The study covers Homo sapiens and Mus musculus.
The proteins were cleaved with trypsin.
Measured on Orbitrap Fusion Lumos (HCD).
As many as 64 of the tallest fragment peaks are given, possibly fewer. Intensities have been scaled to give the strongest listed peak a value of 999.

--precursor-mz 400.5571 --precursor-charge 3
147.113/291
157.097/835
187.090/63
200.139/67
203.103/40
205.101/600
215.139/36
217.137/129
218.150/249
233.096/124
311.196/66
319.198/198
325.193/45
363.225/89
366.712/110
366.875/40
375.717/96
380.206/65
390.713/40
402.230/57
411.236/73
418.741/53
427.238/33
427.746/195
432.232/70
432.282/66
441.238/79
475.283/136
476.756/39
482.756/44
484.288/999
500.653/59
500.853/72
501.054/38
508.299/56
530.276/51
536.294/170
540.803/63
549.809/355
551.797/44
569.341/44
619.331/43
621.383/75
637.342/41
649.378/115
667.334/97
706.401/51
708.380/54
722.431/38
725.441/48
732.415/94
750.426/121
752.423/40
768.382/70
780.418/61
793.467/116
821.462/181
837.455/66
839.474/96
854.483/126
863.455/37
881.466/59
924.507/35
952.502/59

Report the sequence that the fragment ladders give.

With m/z 400.5571 and charge 3+, the precursor has a neutral mass of 1198.649 Da.

For the y series, read from the C-terminus and start from water plus a proton (19.018):
y1 147.113: +128.095 = K
y2 218.150: +71.037 = A
y3 319.198: +101.048 = T
y4 432.282: +113.084 = L/I
y5 569.341: +137.059 = H
y6 725.441: +156.100 = R
y7 854.483: +129.042 = E
Interval from the last y ion to the full peptide (MH+): 345.17 = a gap that this step does not resolve

Reading from the N-terminal end, the b series starts at a proton (1.007):
b2 233.096: +232.089 = possibly M + T (order not shown)
b ion 768.382: +535.286 = a gap that this step does not resolve
b ion 881.466: +113.084 = L/I
Remainder from the last b ion to MH+ minus water: 300.18 = a gap that this step does not resolve

Across the two ladders, b 233.096 to the complement of y 854.483: 113.09 = L/I

Putting the steps together: <gap 232.089>LERHLTAK. This is not a full sequence. Each L may be isoleucine.

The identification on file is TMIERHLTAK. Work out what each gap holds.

232.089: TM, 232.088 by calculation
Total: 1198.649 Da calculated, 1198.649 Da from the precursor.

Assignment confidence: high
Labelled peaks: 484.288 y8(2+) | 205.101 a2 | 549.809 y9(2+) | 147.113 y1 | 218.150 y2 | 319.198 y3 | 427.746 y7(2+) | 536.294 int. IERH | 475.283 y8-18(2+) | 854.483 y7 | 233.096 b2 | 363.225 y6(2+) | 441.238 b7(2+) | 768.382 b6 | 432.232 b7-18(2+) | 200.139 y2-18 | 432.282 y4 | 837.455 y7-17 | 540.803 y9-18(2+) | 881.466 b7 | 508.299 int. RHLT | 418.741 y7-18(2+) | 530.276 int. MIER | 725.441 y6 | 482.756 b8-18(2+) | 569.341 y5 | 366.875 y9(3+) | 863.455 b7-18 | 215.139 int. LT